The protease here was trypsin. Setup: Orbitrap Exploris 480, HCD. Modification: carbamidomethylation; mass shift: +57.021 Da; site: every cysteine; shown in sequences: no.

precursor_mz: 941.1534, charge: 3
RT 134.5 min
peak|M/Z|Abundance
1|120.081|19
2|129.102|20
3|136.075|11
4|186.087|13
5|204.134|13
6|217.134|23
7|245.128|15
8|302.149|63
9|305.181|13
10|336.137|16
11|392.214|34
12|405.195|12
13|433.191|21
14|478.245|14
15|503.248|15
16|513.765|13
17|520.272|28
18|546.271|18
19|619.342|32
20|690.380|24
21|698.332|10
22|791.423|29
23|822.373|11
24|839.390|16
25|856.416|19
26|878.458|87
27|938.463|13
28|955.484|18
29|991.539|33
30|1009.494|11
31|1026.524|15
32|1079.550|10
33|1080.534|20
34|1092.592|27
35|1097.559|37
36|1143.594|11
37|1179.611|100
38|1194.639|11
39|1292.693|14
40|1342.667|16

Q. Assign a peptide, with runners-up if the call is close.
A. NAGENGSLLVAAPFGMLSTISTAVQSTGK
Conf.: 0.99

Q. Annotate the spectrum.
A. Imm-F (120.081) | y1-H2O (129.102) | b2 (186.087) | y2 (204.134) | int(PF-CO) (217.134) | int(PF) (245.128) | int(PFG) (302.149) | y3 (305.181) | int(FGM) (336.137) | y4 (392.214) | int(PFGM) (433.191) | y5-NH3 (503.248) | y5 (520.272) | int(PFGML) (546.271) | y6 (619.342) | y7 (690.380) | y8 (791.423) | b9-NH3 (839.390) | b9 (856.416) | y9 (878.458) | b10-NH3 (938.463) | b10 (955.484) | y10 (991.539) | b11-NH3 (1009.494) | b11 (1026.524) | b12-H2O (1079.550) | b12-NH3 (1080.534) | y11 (1092.592) | b12 (1097.559) | y12 (1179.611)

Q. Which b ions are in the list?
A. b2, b9, b10, b11 and b12.

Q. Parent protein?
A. Protein FAM114A2 (Fam114a2, Q8VE88), residues 135 to 163.